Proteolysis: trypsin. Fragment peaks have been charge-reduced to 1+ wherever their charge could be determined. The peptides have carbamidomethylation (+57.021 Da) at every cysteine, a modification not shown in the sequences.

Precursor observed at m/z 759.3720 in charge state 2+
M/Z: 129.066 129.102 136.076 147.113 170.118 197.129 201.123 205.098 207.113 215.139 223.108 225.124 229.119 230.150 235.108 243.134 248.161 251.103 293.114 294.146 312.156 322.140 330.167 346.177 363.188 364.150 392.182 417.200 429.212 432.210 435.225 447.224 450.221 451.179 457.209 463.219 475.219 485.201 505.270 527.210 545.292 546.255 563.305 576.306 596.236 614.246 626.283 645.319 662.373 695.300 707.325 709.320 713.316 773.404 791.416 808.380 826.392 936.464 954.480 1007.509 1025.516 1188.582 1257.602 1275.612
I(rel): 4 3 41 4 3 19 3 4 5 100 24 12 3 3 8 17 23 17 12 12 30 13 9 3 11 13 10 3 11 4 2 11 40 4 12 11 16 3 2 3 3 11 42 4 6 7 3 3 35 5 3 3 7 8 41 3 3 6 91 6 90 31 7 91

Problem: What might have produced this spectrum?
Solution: EISYAYEVLSDTK (0.99)

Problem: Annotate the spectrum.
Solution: y(1)-H2O (129.102), Imm-Y (136.076), y(1) (147.113), internal IS (201.123), internal YA-CO (207.113), a(2) (215.139), internal SY-CO (223.108), b(2)-H2O (225.124), internal EV (229.119), y(2)-H2O (230.150), internal YA (235.108), b(2) (243.134), y(2) (248.161), internal SY (251.103), internal YE (293.114), b(3)-H2O (312.156), internal SYA (322.140), b(3) (330.167), y(3) (363.188), internal AYE (364.150), internal YEV (392.182), internal LSDT (417.200), y(4)-H2O (432.210), internal ISYA (435.225), y(4) (450.221), internal AYEV (463.219), b(4)-H2O (475.219), internal SYAY (485.201), internal YEVL (505.270), y(5)-H2O (545.292), b(5)-H2O (546.255), y(5) (563.305), y(6) (662.373), b(6)-H2O (709.320), y(7)-H2O (773.404), y(7) (791.416), y(8)-H2O (936.464), y(8) (954.480), y(9)-H2O (1007.509), y(9) (1025.516), y(10) (1188.582), y(11)-H2O (1257.602), y(11) (1275.612)

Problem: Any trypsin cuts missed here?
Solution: Zero missed sites.

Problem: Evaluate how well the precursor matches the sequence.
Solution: Referenced to the computed m/z of 759.3721, the error is -0.2 ppm.

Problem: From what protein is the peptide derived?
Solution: DnaJ homolog subfamily A member 2 (SFRICE015690.2, A0A2H1W8L9, Spodoptera frugiperda), residues 46 to 58 (shared; other genes: 1).

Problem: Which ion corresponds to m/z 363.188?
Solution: Ion y(3) is the peak at m/z 363.188: the last 3 residues (DTK), charge 1+.